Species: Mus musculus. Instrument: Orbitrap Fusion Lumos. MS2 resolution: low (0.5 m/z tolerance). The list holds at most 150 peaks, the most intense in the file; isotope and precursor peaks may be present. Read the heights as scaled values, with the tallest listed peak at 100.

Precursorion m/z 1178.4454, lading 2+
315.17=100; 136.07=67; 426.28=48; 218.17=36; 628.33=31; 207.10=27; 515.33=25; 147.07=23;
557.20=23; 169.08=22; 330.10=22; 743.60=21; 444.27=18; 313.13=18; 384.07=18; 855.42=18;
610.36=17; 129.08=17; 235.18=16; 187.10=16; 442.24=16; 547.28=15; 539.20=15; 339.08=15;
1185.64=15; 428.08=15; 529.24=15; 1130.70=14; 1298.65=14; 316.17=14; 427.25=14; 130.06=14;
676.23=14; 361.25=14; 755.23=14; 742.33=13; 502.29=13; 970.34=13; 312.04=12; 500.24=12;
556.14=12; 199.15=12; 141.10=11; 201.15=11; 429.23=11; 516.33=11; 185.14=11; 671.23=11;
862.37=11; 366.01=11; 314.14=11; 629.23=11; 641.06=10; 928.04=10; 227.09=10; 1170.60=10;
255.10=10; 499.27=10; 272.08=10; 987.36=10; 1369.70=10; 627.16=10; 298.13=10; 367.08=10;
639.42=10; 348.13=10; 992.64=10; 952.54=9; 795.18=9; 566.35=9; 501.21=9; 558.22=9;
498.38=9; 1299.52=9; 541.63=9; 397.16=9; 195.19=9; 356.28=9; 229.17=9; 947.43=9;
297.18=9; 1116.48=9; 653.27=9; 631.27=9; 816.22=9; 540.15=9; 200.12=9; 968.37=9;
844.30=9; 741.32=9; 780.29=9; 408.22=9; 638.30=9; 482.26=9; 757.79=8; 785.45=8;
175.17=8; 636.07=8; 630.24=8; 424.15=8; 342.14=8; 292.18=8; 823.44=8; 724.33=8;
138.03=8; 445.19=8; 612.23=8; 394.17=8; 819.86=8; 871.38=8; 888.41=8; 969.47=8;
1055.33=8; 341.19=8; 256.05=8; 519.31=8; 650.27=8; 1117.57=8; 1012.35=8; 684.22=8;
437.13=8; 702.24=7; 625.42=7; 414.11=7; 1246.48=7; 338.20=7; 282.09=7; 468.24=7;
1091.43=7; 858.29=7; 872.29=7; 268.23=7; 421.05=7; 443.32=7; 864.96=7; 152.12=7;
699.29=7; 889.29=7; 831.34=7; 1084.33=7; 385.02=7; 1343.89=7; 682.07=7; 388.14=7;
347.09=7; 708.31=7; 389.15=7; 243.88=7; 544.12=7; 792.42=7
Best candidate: YAGS(ph)GEEDALS(ph)EEDDLAEPAK
Assignment confidence: high, 99%
Formula: C91H140N22O47P2 | Calculated mass: 2354.8716 Da | Bonds covered: 12 of 20 | Protein's organism: Mus musculus | Neutral mass: 2354.876 Da | Order not shown by the fragments: Y1-A2, S4-S11
Annotation:
y1	147.07
y2	218.17
y3	315.17
y4	444.27
y5	515.33
y6	628.33
y7	743.60
y8	858.29
y9	987.36
y10	1116.48
b2	235.18
b3	292.18
y1-H2O	129.08
y2-NH3	201.15
y3-H2O	297.18
y4-H2O	426.28
y6-H2O	610.36
y11-H3PO4	1185.64
y12-H3PO4	1298.65
y13-H3PO4	1369.70
b4-H3PO4	361.25
b6-H3PO4	547.28
b6-H2O	627.16
b7-H3PO4	676.23
b8-H2O	871.38
b9-H3PO4	862.37
b10-H2O	1055.33
a2	207.10
y4-H2O 13C	427.25
y6 13C	629.23
y10 13C	1117.57
y12-H3PO4 13C	1299.52